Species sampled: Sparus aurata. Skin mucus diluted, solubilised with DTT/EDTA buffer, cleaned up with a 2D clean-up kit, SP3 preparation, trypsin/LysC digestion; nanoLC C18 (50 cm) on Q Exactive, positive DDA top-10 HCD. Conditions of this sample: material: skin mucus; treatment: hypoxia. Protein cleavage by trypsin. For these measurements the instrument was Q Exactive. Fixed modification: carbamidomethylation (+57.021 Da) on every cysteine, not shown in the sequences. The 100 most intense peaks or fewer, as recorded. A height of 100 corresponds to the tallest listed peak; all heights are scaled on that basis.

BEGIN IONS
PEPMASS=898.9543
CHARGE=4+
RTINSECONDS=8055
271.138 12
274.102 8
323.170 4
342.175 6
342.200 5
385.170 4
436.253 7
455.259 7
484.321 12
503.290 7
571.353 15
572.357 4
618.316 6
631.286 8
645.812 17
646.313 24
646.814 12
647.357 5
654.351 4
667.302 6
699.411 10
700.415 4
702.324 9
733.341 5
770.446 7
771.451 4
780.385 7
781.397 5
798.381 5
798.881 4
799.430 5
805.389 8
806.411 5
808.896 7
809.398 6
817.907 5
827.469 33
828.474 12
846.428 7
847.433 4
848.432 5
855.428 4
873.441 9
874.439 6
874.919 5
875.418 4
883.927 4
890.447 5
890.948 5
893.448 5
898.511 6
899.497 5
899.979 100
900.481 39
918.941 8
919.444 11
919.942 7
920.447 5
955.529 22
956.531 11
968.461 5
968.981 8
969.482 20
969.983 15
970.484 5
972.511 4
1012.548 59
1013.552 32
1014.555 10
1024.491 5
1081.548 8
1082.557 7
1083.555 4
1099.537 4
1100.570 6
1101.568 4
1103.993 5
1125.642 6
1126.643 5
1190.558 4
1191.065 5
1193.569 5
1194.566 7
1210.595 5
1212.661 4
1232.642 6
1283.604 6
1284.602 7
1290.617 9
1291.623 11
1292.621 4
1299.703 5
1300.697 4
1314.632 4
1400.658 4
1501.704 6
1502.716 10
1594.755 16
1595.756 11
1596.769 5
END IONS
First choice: AQAALQAVNALHGGGMGSMAISADASSIGGAGAQSPVLR, 90%
Modifications: none
Formula: C149H250N48O51S2
Cleavages seen: 16 of 38
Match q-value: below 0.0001
Protein match: Polypyrimidine tract-binding protein 1 (PTBP1, A0A671YY51)
Taxon: Sparus aurata
Peak identities: 484.321 [y4]; 571.353 [y5]; 699.411 [y6]; 770.446 [y7]; 827.469 [y8]; 955.529 [y10]; 1012.548 [y11]; 1125.642 [y12]; 1212.661 [y13]; 1299.703 [y14]; 271.138 [b3]; 342.175 [b4]; 455.259 [b5]; 654.351 [b7]; 817.907 [b18++]; 918.941 [b20++]; 1194.566 [y27-NH3++]; 808.896 [b18-H2O++]; 1502.716 [b34-H2O++]; 1594.755 [b36-H2O++]; 274.102 [int(SAD)]; 572.357 [y5 13C]; 700.415 [y6 13C]; 771.451 [y7 13C]; 809.398 [b18-H2O++ 13C]; 828.474 [y8 13C]; 919.444 [b20++ 13C]; 919.942 [b20++ 13C2]; 920.447 [b20++ 13C3]; 956.531 [y10 13C]; 1013.552 [y11 13C]; 1014.555 [y11 13C2]; 1126.643 [y12 13C]; 1300.697 [y14 13C]